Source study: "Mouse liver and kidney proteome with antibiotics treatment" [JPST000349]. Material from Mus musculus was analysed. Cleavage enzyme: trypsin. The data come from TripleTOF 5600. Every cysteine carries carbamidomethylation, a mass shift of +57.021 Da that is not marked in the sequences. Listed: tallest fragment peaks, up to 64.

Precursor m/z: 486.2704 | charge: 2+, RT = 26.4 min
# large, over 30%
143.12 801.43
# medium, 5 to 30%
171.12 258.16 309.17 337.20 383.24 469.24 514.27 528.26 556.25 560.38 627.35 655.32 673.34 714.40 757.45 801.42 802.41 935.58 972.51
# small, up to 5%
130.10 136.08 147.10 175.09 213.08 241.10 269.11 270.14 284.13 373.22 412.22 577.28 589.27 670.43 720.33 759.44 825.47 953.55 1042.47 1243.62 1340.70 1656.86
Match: GISSIMHVK [95%]
Molecular formula: C42H74N12O12S | Theoretical neutral mass: 970.5270 Da | Precursor mass error: -0.8 ppm | Share of listed intensity explained: 51% | Cleavages seen: 4 of 8 | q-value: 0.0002 | Taxon: Mus musculus | Measured neutral mass: 970.526 Da
Explained peaks:
y7: 801.43
a2: 143.12
y6: 714.40
y4: 514.27
y3: 383.24
b2: 171.12
MH internal: 269.11